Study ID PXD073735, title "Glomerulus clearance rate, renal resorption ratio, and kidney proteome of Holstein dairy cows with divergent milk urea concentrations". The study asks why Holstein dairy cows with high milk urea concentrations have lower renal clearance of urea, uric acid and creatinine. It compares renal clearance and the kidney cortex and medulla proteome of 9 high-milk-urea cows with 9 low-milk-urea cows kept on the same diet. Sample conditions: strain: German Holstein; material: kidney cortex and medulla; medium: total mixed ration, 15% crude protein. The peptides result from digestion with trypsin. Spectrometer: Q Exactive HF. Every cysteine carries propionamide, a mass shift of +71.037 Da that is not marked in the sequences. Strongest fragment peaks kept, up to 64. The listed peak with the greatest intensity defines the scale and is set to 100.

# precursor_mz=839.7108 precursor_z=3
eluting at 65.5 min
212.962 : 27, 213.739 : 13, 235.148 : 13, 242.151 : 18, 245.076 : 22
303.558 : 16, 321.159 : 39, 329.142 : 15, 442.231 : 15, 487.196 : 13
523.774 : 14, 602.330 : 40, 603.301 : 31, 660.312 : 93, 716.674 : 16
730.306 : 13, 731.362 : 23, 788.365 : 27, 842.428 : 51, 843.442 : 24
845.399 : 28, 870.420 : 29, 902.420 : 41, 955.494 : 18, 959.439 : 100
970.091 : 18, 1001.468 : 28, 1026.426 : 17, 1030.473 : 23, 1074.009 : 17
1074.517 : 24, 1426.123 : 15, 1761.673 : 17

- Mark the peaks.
  m/z 321.159: y2 +CK
m/z 603.301: y6
m/z 660.312: y7 +G
m/z 731.362: y8 +A
m/z 788.365: y9 +G
m/z 845.399: y10 +G
m/z 902.420: y11 +G
m/z 959.439: y12 +G
m/z 1030.473: y13 +A
m/z 242.151: b2 +LQ
m/z 442.231: b4 +EA
m/z 870.420: b8
m/z 1001.468: b9 +M
m/z 842.428: a8
m/z 245.076: internal ED

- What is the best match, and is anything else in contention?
  LQEALDAEMLEDEAGGGGAGPGGACK
Match confidence: high

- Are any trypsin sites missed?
  None.

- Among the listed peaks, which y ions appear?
  y2, y6, y7, y8, y9, y10, y11, y12 and y13.

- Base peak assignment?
  The identity of the m/z 959.439 peak is y12: the last 12 residues (GGGGAGPGGACK), charge 1+.

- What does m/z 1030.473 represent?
  Peak m/z 1030.473 -> y13: the last 13 residues (AGGGGAGPGGACK), charge 1+.